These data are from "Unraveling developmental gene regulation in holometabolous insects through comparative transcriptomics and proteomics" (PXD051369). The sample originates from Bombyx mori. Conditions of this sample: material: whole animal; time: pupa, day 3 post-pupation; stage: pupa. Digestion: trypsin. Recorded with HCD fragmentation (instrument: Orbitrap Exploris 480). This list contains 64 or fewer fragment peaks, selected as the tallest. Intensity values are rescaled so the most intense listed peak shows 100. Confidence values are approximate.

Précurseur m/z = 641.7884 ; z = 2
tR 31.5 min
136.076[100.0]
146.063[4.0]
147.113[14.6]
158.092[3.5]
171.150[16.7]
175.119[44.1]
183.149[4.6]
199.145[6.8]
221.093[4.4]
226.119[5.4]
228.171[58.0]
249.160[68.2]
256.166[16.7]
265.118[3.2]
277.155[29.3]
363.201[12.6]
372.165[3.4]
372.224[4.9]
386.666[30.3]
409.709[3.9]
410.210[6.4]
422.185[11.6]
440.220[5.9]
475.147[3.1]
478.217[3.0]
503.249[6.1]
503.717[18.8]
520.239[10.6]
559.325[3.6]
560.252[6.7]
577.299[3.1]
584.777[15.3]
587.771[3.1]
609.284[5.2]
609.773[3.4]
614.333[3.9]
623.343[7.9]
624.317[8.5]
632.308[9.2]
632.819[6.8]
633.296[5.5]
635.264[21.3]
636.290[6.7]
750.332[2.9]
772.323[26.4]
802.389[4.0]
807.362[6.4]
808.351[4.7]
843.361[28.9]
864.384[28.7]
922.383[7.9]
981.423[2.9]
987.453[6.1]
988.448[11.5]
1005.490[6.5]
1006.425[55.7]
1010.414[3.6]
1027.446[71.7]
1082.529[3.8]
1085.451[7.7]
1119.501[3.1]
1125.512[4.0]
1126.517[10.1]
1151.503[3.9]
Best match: YIYAHDETDR
Reliability: 99%
Modified residues: none
Chemical formula: C56H79N15O20
Calculated mass: 1281.5626 Da
Error: -0.3 ppm
Matched intensity: 51%
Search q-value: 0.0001
Measured neutral mass: 1281.562 Da
Explained peaks:
mz,ion
175.119,y1
520.239,y4
635.264,y5
772.323,y6
386.666,y6(2+)
843.361,y7
422.185,y7(2+)
1006.425,y8
503.717,y8(2+)
1119.501,y9
277.155,b2
440.220,b3
158.092,y1-NH3
249.160,a2
372.165,internal YAH
136.076,Y immonium